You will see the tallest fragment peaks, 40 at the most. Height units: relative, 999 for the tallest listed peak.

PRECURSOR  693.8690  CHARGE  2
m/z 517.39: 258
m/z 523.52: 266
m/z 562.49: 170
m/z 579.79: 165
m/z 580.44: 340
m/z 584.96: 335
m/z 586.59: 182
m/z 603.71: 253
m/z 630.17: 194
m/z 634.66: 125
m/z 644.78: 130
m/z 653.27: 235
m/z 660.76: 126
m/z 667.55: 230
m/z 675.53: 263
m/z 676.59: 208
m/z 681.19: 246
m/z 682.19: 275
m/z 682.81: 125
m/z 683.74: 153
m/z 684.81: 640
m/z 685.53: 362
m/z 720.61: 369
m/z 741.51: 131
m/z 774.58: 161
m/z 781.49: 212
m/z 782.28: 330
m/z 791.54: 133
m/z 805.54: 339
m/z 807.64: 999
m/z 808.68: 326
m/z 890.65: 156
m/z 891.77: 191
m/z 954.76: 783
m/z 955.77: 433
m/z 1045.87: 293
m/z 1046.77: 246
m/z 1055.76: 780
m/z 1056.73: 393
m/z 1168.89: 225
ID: FAITFSPEFVTK, probability 90%
Mods: none; Molecular formula: C68H99N13O18; Theoretical neutral mass: 1385.7231 Da; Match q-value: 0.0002
Matched peaks:
720.61 y6+
807.64 y7+
954.76 y8+
1055.76 y9+
1168.89 y10+
584.96 y10++
580.44 b5+
667.55 b6+
562.49 b5-H2O+
684.81 p-H2O++
808.68 y7+ isotope
955.77 y8+ isotope
1056.73 y9+ isotope

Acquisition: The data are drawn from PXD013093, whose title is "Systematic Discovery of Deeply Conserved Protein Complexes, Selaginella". Source organism: Selaginella moellendorffii. Digestion: trypsin. The data come from Orbitrap Fusion Lumos. Low-resolution MS/MS; allow 0.5 m/z on fragment masses.